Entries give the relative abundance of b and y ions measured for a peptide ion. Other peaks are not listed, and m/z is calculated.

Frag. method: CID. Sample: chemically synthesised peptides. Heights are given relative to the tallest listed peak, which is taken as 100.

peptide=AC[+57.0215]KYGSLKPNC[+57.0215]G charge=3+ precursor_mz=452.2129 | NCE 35
mz = 232.075 | relInt = 26 | label = b2
mz = 236.070 | relInt = 36 | label = y2
mz = 262.120 | relInt = 1 | label = b4^2+
mz = 290.631 | relInt = 4 | label = b5^2+
mz = 334.147 | relInt = 9 | label = b6^2+
mz = 344.676 | relInt = 7 | label = y6^2+
mz = 350.113 | relInt = 4 | label = y3
mz = 360.170 | relInt = 8 | label = b3
mz = 388.192 | relInt = 8 | label = y7^2+
mz = 390.689 | relInt = 19 | label = b7^2+
mz = 447.166 | relInt = 3 | label = y4
mz = 454.737 | relInt = 2 | label = b8^2+
mz = 498.234 | relInt = 4 | label = y9^2+
mz = 503.263 | relInt = 13 | label = b9^2+
mz = 523.233 | relInt = 7 | label = b4
mz = 560.284 | relInt = 90 | label = b10^2+
mz = 562.282 | relInt = 100 | label = y10^2+
mz = 575.261 | relInt = 47 | label = y5
mz = 580.255 | relInt = 10 | label = b5
mz = 640.300 | relInt = 56 | label = b11^2+
mz = 642.297 | relInt = 64 | label = y11^2+
mz = 667.287 | relInt = 10 | label = b6
mz = 688.345 | relInt = 11 | label = y6
mz = 775.377 | relInt = 2 | label = y7
mz = 780.371 | relInt = 21 | label = b7
mz = 832.398 | relInt = 1 | label = y8
mz = 908.466 | relInt = 1 | label = b8
mz = 995.461 | relInt = 2 | label = y9
mz = 1005.519 | relInt = 1 | label = b9

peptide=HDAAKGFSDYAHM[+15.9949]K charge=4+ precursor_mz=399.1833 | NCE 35
mz = 127.050 | relInt = 1 | label = b2^2+
mz = 147.113 | relInt = 1 | label = y1
mz = 168.086 | relInt = 1 | label = y4^3+
mz = 175.092 | relInt = 1 | label = b5^3+
mz = 198.087 | relInt = 1 | label = b4^2+
mz = 216.107 | relInt = 8 | label = y3^2+
mz = 251.626 | relInt = 5 | label = y4^2+
mz = 253.093 | relInt = 13 | label = b2
mz = 262.135 | relInt = 3 | label = b5^2+
mz = 290.646 | relInt = 2 | label = b6^2+
mz = 294.148 | relInt = 5 | label = y2
mz = 310.475 | relInt = 1 | label = b9^3+
mz = 324.130 | relInt = 11 | label = b3
mz = 333.157 | relInt = 65 | label = y5^2+
mz = 364.830 | relInt = 2 | label = b10^3+
mz = 388.509 | relInt = 1 | label = b11^3+
mz = 390.671 | relInt = 5 | label = y6^2+
mz = 395.167 | relInt = 5 | label = b4
mz = 407.696 | relInt = 4 | label = b8^2+
mz = 431.207 | relInt = 25 | label = y3
mz = 434.187 | relInt = 32 | label = y7^2+
mz = 434.195 | relInt = 32 | label = b12^3+
mz = 447.880 | relInt = 23 | label = y12^3+
mz = 465.209 | relInt = 100 | label = b9^2+
mz = 483.207 | relInt = 14 | label = b13^3+
mz = 486.222 | relInt = 14 | label = y13^3+
mz = 502.244 | relInt = 11 | label = y4
mz = 507.721 | relInt = 8 | label = y8^2+
mz = 523.262 | relInt = 10 | label = b5
mz = 536.232 | relInt = 36 | label = y9^2+
mz = 546.741 | relInt = 28 | label = b10^2+
mz = 582.259 | relInt = 7 | label = b11^2+
mz = 635.798 | relInt = 1 | label = y11^2+
mz = 650.789 | relInt = 3 | label = b12^2+
mz = 665.308 | relInt = 3 | label = y5
mz = 671.316 | relInt = 1 | label = y12^2+
mz = 780.334 | relInt = 1 | label = y6
mz = 867.367 | relInt = 1 | label = y7
mz = 929.411 | relInt = 1 | label = b9

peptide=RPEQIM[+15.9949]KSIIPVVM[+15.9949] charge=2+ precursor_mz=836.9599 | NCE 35
mz = 254.161 | relInt = 1 | label = b2
mz = 265.122 | relInt = 6 | label = y2
mz = 364.190 | relInt = 1 | label = y3
mz = 383.204 | relInt = 2 | label = b3
mz = 450.242 | relInt = 1 | label = b7^2+
mz = 461.243 | relInt = 51 | label = y4
mz = 511.262 | relInt = 2 | label = b4
mz = 525.290 | relInt = 1 | label = y9^2+
mz = 550.300 | relInt = 1 | label = b9^2+
mz = 574.327 | relInt = 8 | label = y5
mz = 606.842 | relInt = 4 | label = b10^2+
mz = 624.346 | relInt = 5 | label = b5
mz = 655.368 | relInt = 2 | label = b11^2+
mz = 687.411 | relInt = 5 | label = y6
mz = 704.903 | relInt = 10 | label = b12^2+
mz = 710.383 | relInt = 1 | label = y12^2+
mz = 754.437 | relInt = 54 | label = b13^2+
mz = 758.909 | relInt = 1 | label = y13^2+
mz = 771.382 | relInt = 8 | label = b6
mz = 774.443 | relInt = 3 | label = y7
mz = 899.477 | relInt = 5 | label = b7
mz = 902.538 | relInt = 1 | label = y8
mz = 986.509 | relInt = 2 | label = b8
mz = 1049.573 | relInt = 1 | label = y9
mz = 1099.593 | relInt = 9 | label = b9
mz = 1162.657 | relInt = 1 | label = y10
mz = 1212.677 | relInt = 100 | label = b10
mz = 1290.716 | relInt = 1 | label = y11
mz = 1309.730 | relInt = 1 | label = b11
mz = 1408.798 | relInt = 3 | label = b12
mz = 1419.759 | relInt = 2 | label = y12
mz = 1507.866 | relInt = 1 | label = b13
mz = 1516.811 | relInt = 1 | label = y13

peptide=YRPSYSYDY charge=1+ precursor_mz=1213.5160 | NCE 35
mz = 417.224 | relInt = 1 | label = b3
mz = 460.171 | relInt = 1 | label = y3
mz = 504.257 | relInt = 1 | label = b4
mz = 547.203 | relInt = 1 | label = y4
mz = 667.320 | relInt = 1 | label = b5
mz = 710.267 | relInt = 1 | label = y5
mz = 754.352 | relInt = 1 | label = b6
mz = 797.299 | relInt = 1 | label = y6
mz = 894.352 | relInt = 7 | label = y7
mz = 917.415 | relInt = 3 | label = b7
mz = 1032.442 | relInt = 100 | label = b8
mz = 1050.453 | relInt = 33 | label = y8